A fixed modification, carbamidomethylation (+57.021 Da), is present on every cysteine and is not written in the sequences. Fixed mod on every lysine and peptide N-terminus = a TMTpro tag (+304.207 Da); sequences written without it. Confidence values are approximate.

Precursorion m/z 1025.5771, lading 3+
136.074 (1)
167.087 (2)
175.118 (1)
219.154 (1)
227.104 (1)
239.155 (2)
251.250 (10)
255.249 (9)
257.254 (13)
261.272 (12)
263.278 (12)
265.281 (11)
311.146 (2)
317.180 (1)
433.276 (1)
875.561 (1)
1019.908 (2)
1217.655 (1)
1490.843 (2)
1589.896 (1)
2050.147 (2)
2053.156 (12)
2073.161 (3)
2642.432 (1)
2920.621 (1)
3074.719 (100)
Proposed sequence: QPEVLMPELGSVPKPSDFQVLR (0.60)
Marked peaks: 175.118 -> y(1)+, 1490.843 -> y(10)+, 1589.896 -> y(11)+, 2073.161 -> y(16)+, 2642.432 -> y(21)+, 433.276 -> b(1)+, 1019.908 -> precursor-NH3+++, 3074.719 -> precursor+

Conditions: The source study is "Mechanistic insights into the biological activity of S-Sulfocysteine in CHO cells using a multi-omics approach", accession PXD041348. Sample: Cricetulus griseus. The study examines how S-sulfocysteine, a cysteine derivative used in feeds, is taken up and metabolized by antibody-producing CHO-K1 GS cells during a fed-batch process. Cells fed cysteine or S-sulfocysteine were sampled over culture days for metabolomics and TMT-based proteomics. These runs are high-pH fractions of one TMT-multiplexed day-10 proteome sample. Conditions of this sample: run type: fraction series; strain: CHO-K1 GS; material: cells; extract: tryptic peptides, high pH reversed-phase fraction; fraction: fraction 3. Proteins were cut into peptides with trypsin. Instrument: timsTOF Pro.